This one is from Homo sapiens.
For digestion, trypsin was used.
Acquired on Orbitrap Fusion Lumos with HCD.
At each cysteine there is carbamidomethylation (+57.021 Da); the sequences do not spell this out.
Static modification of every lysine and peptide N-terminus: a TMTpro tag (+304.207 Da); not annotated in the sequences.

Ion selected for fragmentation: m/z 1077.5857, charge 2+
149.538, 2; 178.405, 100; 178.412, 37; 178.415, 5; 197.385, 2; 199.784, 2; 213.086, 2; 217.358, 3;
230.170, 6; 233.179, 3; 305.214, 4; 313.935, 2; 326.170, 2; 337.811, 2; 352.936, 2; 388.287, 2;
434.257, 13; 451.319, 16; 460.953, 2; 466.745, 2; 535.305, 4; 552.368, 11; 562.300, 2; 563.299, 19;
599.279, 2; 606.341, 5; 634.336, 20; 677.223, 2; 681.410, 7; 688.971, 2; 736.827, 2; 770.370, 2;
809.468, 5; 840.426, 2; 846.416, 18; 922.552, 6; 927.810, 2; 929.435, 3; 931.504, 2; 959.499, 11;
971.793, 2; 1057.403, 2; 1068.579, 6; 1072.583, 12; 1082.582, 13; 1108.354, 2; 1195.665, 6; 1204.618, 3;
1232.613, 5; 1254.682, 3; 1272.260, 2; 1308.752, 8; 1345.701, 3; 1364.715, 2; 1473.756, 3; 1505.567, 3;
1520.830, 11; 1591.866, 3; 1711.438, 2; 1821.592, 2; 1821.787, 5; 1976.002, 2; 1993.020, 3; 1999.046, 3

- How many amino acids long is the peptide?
  13 residues in total.

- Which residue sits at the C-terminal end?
  Lysine (K)

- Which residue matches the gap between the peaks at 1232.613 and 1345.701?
  The match is leucine or isoleucine (L/I): gap 113.088, residue mass 113.084.

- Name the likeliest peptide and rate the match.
  EEAPDILCLQETK 99%

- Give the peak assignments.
  213.086 is internal PD; 305.214 is tag ion; 326.170 is internal PDI; 434.257 is b1; 451.319 is y1; 535.305 is a2; 552.368 is y2; 563.299 is b2; 606.341 is a3; 634.336 is b3; 681.410 is y3; 809.468 is y4; 846.416 is b5; 922.552 is y5; 931.504 is a6; 959.499 is b6; 1068.579 is p-H2O(2+); 1072.583 is b7; 1082.582 is y6; 1195.665 is y7; 1204.618 is a8; 1232.613 is b8; 1308.752 is y8; 1345.701 is b9; 1473.756 is b10; 1520.830 is y10; 1591.866 is y11

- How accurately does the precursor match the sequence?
  That is an error of +1.5 ppm, since the calculated m/z is 1077.5840.

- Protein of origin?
  DNA repair nuclease/redox regulator APEX1 (APEX1, P27695), residues 86 to 98.

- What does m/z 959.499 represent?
  Ion: b6. m/z: 959.499. Corresponds to the first 6 residues (EEAPDI), charge 1+.